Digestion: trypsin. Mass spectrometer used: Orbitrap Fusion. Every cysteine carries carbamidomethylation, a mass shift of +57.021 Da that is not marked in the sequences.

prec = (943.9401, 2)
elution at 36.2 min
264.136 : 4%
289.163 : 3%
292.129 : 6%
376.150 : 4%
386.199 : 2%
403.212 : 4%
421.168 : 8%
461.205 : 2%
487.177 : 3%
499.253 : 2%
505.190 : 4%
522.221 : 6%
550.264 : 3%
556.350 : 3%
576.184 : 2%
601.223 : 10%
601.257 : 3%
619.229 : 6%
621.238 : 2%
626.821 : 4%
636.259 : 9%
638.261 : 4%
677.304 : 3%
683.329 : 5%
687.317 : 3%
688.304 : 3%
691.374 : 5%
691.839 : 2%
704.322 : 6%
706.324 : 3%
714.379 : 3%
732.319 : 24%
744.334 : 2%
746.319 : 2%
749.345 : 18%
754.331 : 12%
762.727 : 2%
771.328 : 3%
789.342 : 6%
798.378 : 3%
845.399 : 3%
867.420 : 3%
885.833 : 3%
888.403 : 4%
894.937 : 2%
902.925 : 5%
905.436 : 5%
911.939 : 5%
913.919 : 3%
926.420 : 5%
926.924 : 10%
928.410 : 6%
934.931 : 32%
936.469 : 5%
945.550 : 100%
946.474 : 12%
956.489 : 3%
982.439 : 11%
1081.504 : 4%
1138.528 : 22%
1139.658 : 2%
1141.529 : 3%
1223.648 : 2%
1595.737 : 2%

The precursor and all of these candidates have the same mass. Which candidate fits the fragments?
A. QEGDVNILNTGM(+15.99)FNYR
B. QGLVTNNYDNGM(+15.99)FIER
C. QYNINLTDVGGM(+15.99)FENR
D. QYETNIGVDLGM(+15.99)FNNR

It is D, QYETNIGVDLGM(+15.99)FNNR. Match counts for b and y ions: 2 for A, 0 for B, 4 for C and 17 for D.

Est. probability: 99%
Annotated peaks: 264.136 is a2, 289.163 is y2, 292.129 is b2, 403.212 is y3, 421.168 is b3, 505.190 is b4-NH3, 522.221 is b4, 550.264 is y4, 619.229 is b5-NH3, 636.259 is b5, 683.329 is y12^2, 732.319 is b6-NH3, 749.345 is b6, 754.331 is y6, 789.342 is b7-NH3, 798.378 is y14^2, 867.420 is y7, 888.403 is b8-NH3, 905.436 is b8, 911.939 is p-CH4SO^2, 934.931 is p-H2O^2, 982.439 is y8, 1081.504 is y9, 1138.528 is y10, 1595.737 is y14